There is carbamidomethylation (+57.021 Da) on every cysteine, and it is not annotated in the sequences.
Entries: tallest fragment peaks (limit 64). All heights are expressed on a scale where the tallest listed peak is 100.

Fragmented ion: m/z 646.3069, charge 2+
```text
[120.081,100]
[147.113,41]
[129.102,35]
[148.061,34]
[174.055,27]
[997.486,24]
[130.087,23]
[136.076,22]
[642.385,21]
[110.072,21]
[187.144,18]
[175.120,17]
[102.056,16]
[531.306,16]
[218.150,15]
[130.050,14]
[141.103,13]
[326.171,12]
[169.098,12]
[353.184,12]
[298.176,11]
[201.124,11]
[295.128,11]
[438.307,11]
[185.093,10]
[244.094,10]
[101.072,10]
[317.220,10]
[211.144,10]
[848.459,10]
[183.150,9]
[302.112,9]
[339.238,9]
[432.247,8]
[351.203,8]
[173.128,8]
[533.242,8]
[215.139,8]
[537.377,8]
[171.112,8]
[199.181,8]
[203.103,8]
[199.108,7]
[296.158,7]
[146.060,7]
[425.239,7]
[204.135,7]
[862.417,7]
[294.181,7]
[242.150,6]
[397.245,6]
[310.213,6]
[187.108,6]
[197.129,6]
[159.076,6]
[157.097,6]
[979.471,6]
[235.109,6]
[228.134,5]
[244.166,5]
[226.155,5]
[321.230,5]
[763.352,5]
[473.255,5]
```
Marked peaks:
102.056,imm(E)
120.081,imm(F)
130.050,y1-H2O
148.061,y1
226.155,b2
295.128,y2
310.213,PIV internal
321.230,b3-H2O
339.238,b3
438.307,b4
537.377,b5
979.471,b9-H2O
997.486,b9
Best candidate: KPIVVDDDDFE, 99%
Mods: none
Molecular formula: C57H86N12O22
Monoisotopic mass: 1290.5980 Da
Error: +1.0 ppm
Backbone bonds with an ion: 6 of 10
Source protein: Mitotic chromosome and X-chromosome-associated protein mix-1 (mix-1, Q09591)
Species: Caenorhabditis elegans

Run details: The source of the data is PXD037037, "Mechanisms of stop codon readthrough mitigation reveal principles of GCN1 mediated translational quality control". Species listed for the study: Caenorhabditis elegans and Homo sapiens. Digestion protease: trypsin. MS instrument: Q Exactive HF | fragmentation: HCD.